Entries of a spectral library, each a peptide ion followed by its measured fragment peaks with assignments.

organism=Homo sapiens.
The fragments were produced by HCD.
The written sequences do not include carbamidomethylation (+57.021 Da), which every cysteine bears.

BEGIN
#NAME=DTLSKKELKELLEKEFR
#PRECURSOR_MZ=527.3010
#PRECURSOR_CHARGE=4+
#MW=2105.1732
m/z	Abundance	ion
101.072	5
102.055	10	immonium E
110.072	9
120.081	40	immonium F
126.055	9
129.066	5
129.102	100
136.076	18
141.102	9
144.066	30
155.118	7
158.092	6	y1-NH3
169.097	8
171.076	6
171.113	5
173.128	7	LS-CO internal
175.119	28	y1
183.113	7	LS-H2O internal
187.144	24	TL-CO internal
189.087	31	a2
197.128	7	TL-H2O internal
199.072	6	b2-H2O
199.108	6
199.180	7
200.139	30
201.123	6	LS internal
215.139	14	TL internal
216.134	13	SK internal
217.082	18	b2
226.119	7	y3(2+)
228.134	10
240.134	10
243.133	6	EL internal
270.145	6
312.155	16	b3-H2O
322.187	29	y2
402.282	9
411.227	6	y6(2+)
451.230	20	y3
467.773	5	y7(2+)
475.263	9
517.309	11
574.334	7
579.325	21	y4
586.357	6
593.013	12	y14(3+)
596.339	9	y9(2+)
627.363	7
630.400	5
630.707	8	y15(3+)
631.380	8
652.880	5	y10(2+)
662.323	8
687.414	11
708.367	27	y5
717.405	6	y11(2+)
781.453	14	y12(2+)
821.449	14	y6
843.504	26
934.533	9	y7
942.573	12
1063.582	7	y8
1085.629	6
1156.662	5
END
Certainty: 99%

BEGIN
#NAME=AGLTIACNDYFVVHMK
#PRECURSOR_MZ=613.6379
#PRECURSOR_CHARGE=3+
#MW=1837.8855
m/z	Abundance	ion
101.071	14	a2
110.072	34	immonium H
115.087	10
120.081	62	immonium F
129.066	14	b2
129.102	18	y1-H2O
130.086	12	y1-NH3
133.043	20	immonium C(cam)
136.076	76	immonium Y
143.118	21	GL-CO internal
147.113	23	y1
157.133	12	IA-CO internal
169.133	19
171.113	11	GL internal
173.129	10
175.119	10
185.129	13	IA internal
186.124	10
187.144	100	LT-CO internal
197.128	33	LT-H2O internal
201.123	11
204.080	14	AC-CO internal
214.119	13
215.049	17
215.139	57	LT internal
217.136	13
232.075	35	AC internal
237.135	15	VH internal
242.150	35	b3
254.150	18	GLT-H2O internal
269.107	25	HM internal
272.160	22	GLT internal
275.081	14	CN internal
278.154	32	y2
303.893	13
325.187	47	b4-H2O
336.203	18	VVH internal
343.198	28	b4
390.108	31	CND internal
410.277	14
415.212	90	y3
420.224	41
438.271	18	b5-H2O
461.144	25	ACND internal
483.271	10	FVVH internal
514.281	73	y4
517.279	18
597.302	10
648.282	10	y10-NH3(2+)
656.792	24	y10(2+)
668.845	12
669.341	12	b7-H2O
676.378	12
692.313	34	y11(2+)
760.417	90	y6
797.439	13
862.961	11
923.480	55	y7
966.425	10
1038.510	34	y8
1135.528	11	y9-NH3
1152.550	64	y9
1312.580	26	y10
1383.620	50	y11
END
Certainty: 99%

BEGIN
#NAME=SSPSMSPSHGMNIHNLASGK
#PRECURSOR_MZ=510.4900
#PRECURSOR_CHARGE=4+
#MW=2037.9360
m/z	Abundance	ion
110.072	39	immonium H
120.081	20
129.055	9
129.066	27
129.103	25	y1-H2O
136.076	11
143.082	16
147.077	57	a2
147.113	13	y1
157.098	27	SP-CO internal
157.134	13	LA-CO internal
167.082	11	SP-H2O internal
171.150	22
173.129	33
175.072	37	b2
175.119	9
185.093	31	SP internal
185.129	9	LA internal
185.165	14
191.086	16	SM-CO internal
201.124	14
204.135	10	y2
213.160	11
219.081	15	SM internal
291.167	22	y3
361.184	11
362.207	17	y4
363.699	15	y7(2+)
369.224	10
403.166	11	SPSM internal
462.474	9
462.721	9
462.973	11
464.202	21
466.976	100	y18(4+)
467.227	91	y18(4+) iso1
475.291	16	y5
488.247	20	y14(3+)
500.770	47
513.711	11
517.258	28	y15(3+)
560.936	11	y16(3+)
571.295	29	y11(2+)
589.332	34	y6
589.949	30	y17(3+)
590.272	23
590.616	24
592.284	8
593.277	12
622.300	34	y18(3+)
622.406	13
639.828	22	y12(2+)
679.325	8
683.342	19	y13(2+)
726.395	23	y7
731.866	42	y14(2+)
775.382	36	y15(2+)
805.433	12
818.427	35
820.363	37
836.498	13
840.898	10	y16(2+)
884.426	24	y17(2+)
1141.586	9	y11
END
Certainty: 99%

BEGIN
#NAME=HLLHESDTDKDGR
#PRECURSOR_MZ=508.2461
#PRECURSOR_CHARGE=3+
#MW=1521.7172
m/z	Abundance	ion
110.071	100	immonium H
129.102	11
138.066	7
166.061	7
175.118	7	y1
178.134	7
198.088	2
223.155	50	a2
229.620	3	y4-NH3(2+)
232.075	2
232.140	64	y2
234.123	5
237.152	14
238.135	7	y4(2+)
239.113	4	HE-CO internal
244.129	2	DK internal
249.097	3	HE-H2O internal
251.150	89	b2
267.108	10	HE internal
272.171	46
295.649	5	y5(2+)
301.674	5
315.671	17	b5(2+)
346.172	19	y6(2+)
346.223	17	b3-H2O
347.167	15	y3
359.187	11	b6(2+)
364.233	14	b3
380.193	8	LHE internal
392.229	11
403.684	4	y7(2+)
407.695	7	b7-H2O(2+)
416.701	22	b7(2+)
447.202	10	y8(2+)
462.896	4
469.170	5	HESD internal
473.296	5	a4
475.263	22	y4
496.572	4
501.290	11	b4
502.239	11	precursor-H2O(3+)
502.577	17	precursor-H2O(3+) iso1
502.717	6	y9-H2O(2+)
503.226	3
511.722	5	y9(2+)
521.270	2
524.740	2	b9(2+)
580.251	42	y10(2+)
582.250	2
590.289	14	y5
627.788	6	y11-H2O(2+)
630.335	5	b5
636.794	35	y11(2+)
646.297	6	b11(2+)
691.337	18	y6
693.338	17	y12(2+)
746.255	11
798.330	2
806.365	9	y7
832.392	7	b7
893.396	24	y8
1004.422	5	y9-H2O
1022.445	19	y9
1024.433	4
END
Certainty: 99%

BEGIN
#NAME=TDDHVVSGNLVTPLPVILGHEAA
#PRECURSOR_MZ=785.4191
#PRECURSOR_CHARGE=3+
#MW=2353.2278
m/z	Abundance	ion
110.072	11	immonium H
120.081	24
136.076	9
147.113	13
169.134	18	PV-CO internal
171.113	9	LG internal
173.129	9	VT-CO internal
183.149	32	PL-CO internal
197.129	17	PV internal
199.108	9	TP internal
201.123	18	VT internal
211.145	23	PL internal
221.129	100
227.175	12	IL internal
249.124	26
269.162	11
276.156	10
284.197	15	ILG internal
301.114	12
312.192	9	TPL internal
389.241	10
427.193	12	y4
435.190	8
453.757	35	y9(2+)
463.206	11	b9(2+)
469.168	10	b4
484.220	16	y5
497.237	13
502.323	9
505.749	24
519.748	35	b10(2+)
529.305	9
537.318	26
558.824	11	y11(2+)
568.236	31	b5
597.300	18	y6
609.353	19	y12(2+)
609.847	9
611.295	13	b12-NH3(2+)
619.804	40	b12(2+)
659.322	9	b13-H2O(2+)
667.306	28	b6
710.389	20	y7
746.414	12
759.428	22
817.446	13
858.494	28
870.485	10	b17-H2O(2+)
906.507	75	y9
925.406	63	b9
926.397	27
1021.547	11
1038.487	58	b10
1116.649	63	y11
1135.611	17
1136.599	10
1137.562	26	b11
1138.542	13
1173.651	18
1217.686	28	y12
1220.577	11	b12-H2O
1238.581	9
1239.596	9
1321.668	38
END
Certainty: 99%

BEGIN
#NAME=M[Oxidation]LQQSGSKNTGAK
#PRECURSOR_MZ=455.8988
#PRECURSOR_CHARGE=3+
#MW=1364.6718
m/z	Abundance	ion
100.076	5
101.072	8	immonium Q
110.072	7
112.087	5
127.087	5
129.103	100	y1-H2O
130.087	21	y1-NH3
141.102	5
145.097	10
147.113	28	y1
157.109	7
169.134	15
173.092	5
200.140	5	y2-H2O
212.140	7
218.150	5	y2
226.156	6
230.151	10
233.132	26	a2
239.151	4
242.150	3
256.130	5
275.172	5	y3
276.144	5
281.112	3
315.203	6
325.188	5	b3-CH4SO
353.198	5	y7(2+)
363.205	5
369.730	3
376.219	5	y4
410.213	17
412.255	6
412.558	11
420.256	5
420.753	6
425.225	11	y9(2+)
427.226	14
428.561	8
434.565	54	precursor-CH4SO(3+)
437.766	4
438.284	13
439.224	5
446.768	10
450.226	7	precursor-NH3(3+)
480.251	8	y10-H2O(2+)
480.743	14	y10-NH3(2+)
489.258	6	y10(2+)
490.263	9	y5
491.298	5
509.309	42
535.768	7
536.263	5
544.279	22	y11-H2O(2+)
544.773	40	y11-NH3(2+)
553.287	8	y11(2+)
558.272	6
609.828	5	y12(2+)
614.819	27
618.365	5
637.406	5
738.453	8
762.411	5	y8
849.444	10	y9
END
Certainty: 99%